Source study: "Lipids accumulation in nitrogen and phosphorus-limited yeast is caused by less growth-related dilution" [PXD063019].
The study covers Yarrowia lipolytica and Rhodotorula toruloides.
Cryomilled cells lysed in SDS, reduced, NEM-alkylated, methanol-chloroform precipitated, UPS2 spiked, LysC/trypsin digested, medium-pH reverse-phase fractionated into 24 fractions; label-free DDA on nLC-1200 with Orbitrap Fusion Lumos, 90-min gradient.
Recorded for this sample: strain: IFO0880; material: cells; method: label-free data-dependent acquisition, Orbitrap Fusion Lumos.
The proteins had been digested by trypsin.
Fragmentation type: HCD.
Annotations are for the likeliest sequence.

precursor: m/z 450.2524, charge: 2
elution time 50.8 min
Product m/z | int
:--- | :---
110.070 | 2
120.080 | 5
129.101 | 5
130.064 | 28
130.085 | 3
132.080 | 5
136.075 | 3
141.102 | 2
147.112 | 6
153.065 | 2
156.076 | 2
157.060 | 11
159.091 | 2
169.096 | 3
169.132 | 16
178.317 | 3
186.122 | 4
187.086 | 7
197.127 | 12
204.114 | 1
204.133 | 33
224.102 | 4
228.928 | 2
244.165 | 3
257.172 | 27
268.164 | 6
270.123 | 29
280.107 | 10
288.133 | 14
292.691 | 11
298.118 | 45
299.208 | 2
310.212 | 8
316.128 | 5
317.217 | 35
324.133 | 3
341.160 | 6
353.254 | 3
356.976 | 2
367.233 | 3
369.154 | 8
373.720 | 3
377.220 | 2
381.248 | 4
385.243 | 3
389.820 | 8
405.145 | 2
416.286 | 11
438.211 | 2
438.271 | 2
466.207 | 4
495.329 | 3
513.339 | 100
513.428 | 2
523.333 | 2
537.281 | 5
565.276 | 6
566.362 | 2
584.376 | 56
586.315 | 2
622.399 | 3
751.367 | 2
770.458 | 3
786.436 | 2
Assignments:
| m/z | ion |
|---|---|
| 129.101 | y1-H2O |
| 130.085 | y1-NH3 |
| 141.102 | internal AP-CO |
| 147.112 | y1 |
| 159.091 | imm(W) |
| 169.096 | internal AP |
| 169.132 | internal PV-CO |
| 186.122 | y2-H2O |
| 197.127 | internal PV |
| 204.133 | y2 |
| 257.172 | y5(2+) |
| 268.164 | internal APV |
| 288.133 | a2 |
| 292.691 | y6(2+) |
| 298.118 | b2-H2O |
| 299.208 | y3-H2O |
| 310.212 | internal PVI |
| 316.128 | b2 |
| 317.217 | y3 |
| 367.233 | internal PVIG |
| 369.154 | b3-H2O |
| 377.220 | y7-NH3(2+) |
| 381.248 | internal APVI |
| 416.286 | y4 |
| 466.207 | b4-H2O |
| 513.339 | y5 |
| 565.276 | b5-H2O |
| 584.376 | y6 |
| 770.458 | y7 |
Suggested sequence: EWAPVIGK
Posterior probability: 0.99
PTMs: none | Elemental formula: C43H66N10O11 | Precursor mass error: -1.1 ppm | Share of listed intensity explained: 72% | Cleavages seen: 7 of 7 | Residues the ladder does not order: none